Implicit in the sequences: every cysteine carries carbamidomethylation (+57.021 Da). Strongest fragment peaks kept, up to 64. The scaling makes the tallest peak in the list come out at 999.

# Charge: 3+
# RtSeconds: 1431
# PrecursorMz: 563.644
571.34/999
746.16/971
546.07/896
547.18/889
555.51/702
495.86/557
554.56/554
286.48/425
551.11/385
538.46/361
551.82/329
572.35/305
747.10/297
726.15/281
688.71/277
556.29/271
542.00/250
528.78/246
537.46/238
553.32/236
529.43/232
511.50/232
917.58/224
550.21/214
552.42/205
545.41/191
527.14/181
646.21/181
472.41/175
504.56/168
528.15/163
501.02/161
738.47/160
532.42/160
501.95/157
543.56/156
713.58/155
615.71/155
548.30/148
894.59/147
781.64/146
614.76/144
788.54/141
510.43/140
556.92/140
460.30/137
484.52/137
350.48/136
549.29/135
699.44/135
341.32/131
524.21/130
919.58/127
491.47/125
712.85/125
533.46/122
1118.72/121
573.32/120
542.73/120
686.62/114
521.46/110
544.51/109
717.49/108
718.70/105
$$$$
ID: YTLVHYAAAQPSVLR (prob. 0.85)
PTMs: none
Cleavages seen: 5 of 14
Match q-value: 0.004
Protein match: Ankyrin_repeats_(Many_copies)/Ankyrin_repeats_(3_ copies)/Ankyrin_repeat_-_putative (LINF_050011500, A0A6L0WLY3)
Organism: Leishmania infantum
Order not shown by the fragments: Y1-T2, L3-H5, Y6-A8, P11-R15
Ions assigned:
286.48	y_5++
460.30	b_8++
495.86	b_9++
538.46	y_10++
553.32	y_5-H2O+
571.34	y_5+
572.35	y_5+ M+1
699.44	y_6+
712.85	y_13++
919.58	b_8+
1118.72	b_10+

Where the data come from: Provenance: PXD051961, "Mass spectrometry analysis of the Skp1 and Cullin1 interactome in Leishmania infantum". Species: Leishmania infantum. Conditions of this sample: material: promastigote cells; genotype: 3xmyc-mCherry::SKP1 tagged; treatment: anti-myc pull-down, bait SKP1; extract: anti-myc immunoprecipitate, on-bead tryptic digest. The proteins had been digested by trypsin. Acquisition: CID on LTQ Orbitrap Velos. Expect fragment mass errors of up to 0.5 m/z.